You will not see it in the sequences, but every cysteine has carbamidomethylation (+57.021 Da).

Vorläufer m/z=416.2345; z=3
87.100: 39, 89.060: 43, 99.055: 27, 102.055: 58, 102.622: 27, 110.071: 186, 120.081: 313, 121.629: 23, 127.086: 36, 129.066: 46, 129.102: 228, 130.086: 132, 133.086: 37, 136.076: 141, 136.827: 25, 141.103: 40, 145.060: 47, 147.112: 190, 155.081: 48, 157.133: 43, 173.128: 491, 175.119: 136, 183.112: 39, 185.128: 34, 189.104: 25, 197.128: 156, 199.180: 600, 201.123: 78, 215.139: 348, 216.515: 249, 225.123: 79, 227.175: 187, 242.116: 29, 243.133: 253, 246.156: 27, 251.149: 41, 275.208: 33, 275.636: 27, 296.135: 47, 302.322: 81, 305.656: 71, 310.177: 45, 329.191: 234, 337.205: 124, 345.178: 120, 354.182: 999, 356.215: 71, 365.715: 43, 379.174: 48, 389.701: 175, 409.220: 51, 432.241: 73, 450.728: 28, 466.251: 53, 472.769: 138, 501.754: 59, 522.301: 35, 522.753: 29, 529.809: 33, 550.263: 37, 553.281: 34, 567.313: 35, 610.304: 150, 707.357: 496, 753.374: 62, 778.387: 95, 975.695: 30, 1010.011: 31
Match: LLELAPGSHPGR [99%]
Molecular formula: C55H91N17O16 | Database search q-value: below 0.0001 | Neutral mass: 1245.682 Da | Residues the ladder does not order: P10-G11
Ion assignments:
y7^2+	354.182
a2	199.180
y7	707.357
internal LE-CO	215.139
internal LE	243.133
y3	329.191
b2	227.175
immonium H	110.071
y8^2+	389.701
y6	610.304
y1	175.119
y7-H2O^2+	345.178
y8	778.387
internal LE-H2O	225.123
y6^2+	305.656
b3	356.215
y10-H2O^2+	501.754
immonium E	102.055
y4	466.251
internal PG	155.081
internal PGSH	379.174
internal GS	145.060
internal LA-CO	157.133
internal PG-CO	127.086
y11^2+	567.313
internal LA	185.128
y5	553.281

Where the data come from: The biological material was derived from Giardia duodenalis assemblage B. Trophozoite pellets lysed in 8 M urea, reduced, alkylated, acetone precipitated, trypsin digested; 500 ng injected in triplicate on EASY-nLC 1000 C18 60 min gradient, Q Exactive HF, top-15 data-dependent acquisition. Recorded for this sample: strain: WBC6; material: trophozoites; genotype: wild type (untransfected); medium: modified TYI-S-33. Digestion: trypsin. Acquisition details: instrument Q Exactive HF, fragmentation HCD.